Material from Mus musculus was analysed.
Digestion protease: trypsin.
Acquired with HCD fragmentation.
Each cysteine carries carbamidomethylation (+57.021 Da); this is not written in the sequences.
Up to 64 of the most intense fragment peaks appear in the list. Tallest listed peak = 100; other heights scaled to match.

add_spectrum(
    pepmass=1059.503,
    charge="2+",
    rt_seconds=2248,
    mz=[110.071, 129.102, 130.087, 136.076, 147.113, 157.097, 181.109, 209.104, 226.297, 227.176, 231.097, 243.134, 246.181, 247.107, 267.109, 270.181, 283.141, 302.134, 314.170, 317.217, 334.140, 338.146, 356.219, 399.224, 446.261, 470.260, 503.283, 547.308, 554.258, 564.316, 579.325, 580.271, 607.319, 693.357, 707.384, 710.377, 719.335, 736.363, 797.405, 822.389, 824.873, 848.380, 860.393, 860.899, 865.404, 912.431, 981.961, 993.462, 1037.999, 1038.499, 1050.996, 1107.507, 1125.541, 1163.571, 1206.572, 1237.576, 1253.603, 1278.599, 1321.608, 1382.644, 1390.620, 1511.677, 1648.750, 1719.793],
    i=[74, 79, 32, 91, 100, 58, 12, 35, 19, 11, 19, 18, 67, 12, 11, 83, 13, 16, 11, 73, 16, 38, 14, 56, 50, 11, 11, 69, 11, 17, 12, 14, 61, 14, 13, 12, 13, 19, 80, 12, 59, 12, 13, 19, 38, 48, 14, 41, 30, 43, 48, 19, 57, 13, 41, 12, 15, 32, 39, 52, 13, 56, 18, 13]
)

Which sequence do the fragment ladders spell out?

The neutral mass of the precursor (m/z 1059.503, 2+) is 2116.991 Da.

Reading the y ions from the C-terminus, with water plus a proton (19.018) as the start:
y1 147.113: +128.095 = K
y2 246.181: +99.068 = V
y3 317.217: +71.036 = A
y4 446.261: +129.044 = E
y5 547.308: +101.047 = T
y6 710.377: +163.069 = Y
y7 797.405: +87.028 = S
y8 912.431: +115.026 = D
y10 1125.541: +213.110 = possibly G + R, or N + V (order not shown)
y11 1253.603: +128.062 = Q
y12 1382.644: +129.041 = E
y13 1511.677: +129.033 = E
y14 1648.750: +137.073 = H
y15 1719.793: +71.043 = A
From the last y ion to the whole peptide (MH+): 398.21 = an unresolved gap

In the b series, reading runs from the N-terminus and begins at a proton (1.007):
b? 157.097: +156.090 = possibly R, or G + V (order not shown)
b? 270.181: +113.084 = L/I
b? 399.224: +129.043 = E
b? 470.260: +71.036 = A
b? 607.319: +137.059 = H
b? 736.363: +129.044 = E
b? 865.404: +129.041 = E
b? 993.462: +128.058 = Q
b? 1107.507: +114.045 = N
b? 1206.572: +99.065 = V
b? 1321.608: +115.036 = D

So far the sequence reads (156.090 Da)LEAHEEQNVDSYTEAVK, with masses in place of the unread parts. I and L are not distinguished.

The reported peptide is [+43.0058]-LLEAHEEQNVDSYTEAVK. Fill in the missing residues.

156.090 = [+43.0058]-L (calculated 156.090)
Calculated mass 2116.991 Da; observed 2116.991 Da.

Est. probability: 0.90
Interpreted peaks:
147.11	y1
246.18	y2
317.22	y3
446.26	y4
547.31	y5
710.38	y6
797.41	y7
912.43	y8
1125.54	y10
1253.60	y11
1382.64	y12
1511.68	y13
1648.75	y14
824.87	y14++
1719.79	y15
860.39	y15++
157.10	b1
270.18	b2
399.22	b3
470.26	b4
607.32	b5
736.36	b6
865.40	b7
993.46	b8
1107.51	b9
554.26	b9++
1206.57	b10
1321.61	b11
130.09	y1-NH3
1390.62	b12-H2O
129.10	a1
579.33	a5
1051.00	precursor-NH3++
181.11	internal AH-CO
209.10	internal AH
231.10	internal TE
243.13	internal LE
267.11	internal HE
302.13	internal VDS
314.17	internal LEA
338.15	internal EAH
110.07	immonium H
136.08	immonium Y
860.90	y15++ 13C